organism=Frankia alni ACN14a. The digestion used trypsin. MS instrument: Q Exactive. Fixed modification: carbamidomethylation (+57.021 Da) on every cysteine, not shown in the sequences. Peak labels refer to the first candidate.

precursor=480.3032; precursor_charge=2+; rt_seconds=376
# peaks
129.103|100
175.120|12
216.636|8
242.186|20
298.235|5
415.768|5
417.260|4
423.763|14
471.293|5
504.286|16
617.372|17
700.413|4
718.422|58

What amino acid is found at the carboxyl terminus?
R, that is, arginine.

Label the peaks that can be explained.
175.12 (y1), 242.19 (b2), 417.26 (y4), 423.76 (y8^2+), 471.29 (precursor-H2O^2+), 504.29 (y5), 617.37 (y6), 700.41 (y7-H2O), 718.42 (y7)

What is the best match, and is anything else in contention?
LKTLSGGKR
Conf.: secure

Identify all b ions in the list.
b2.

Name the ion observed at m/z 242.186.
m/z 242.186 corresponds to b2, i.e. the first 2 residues (LK), charge 1+.

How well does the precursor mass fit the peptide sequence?
m/z (calc) = 480.3035; error = -0.5 ppm.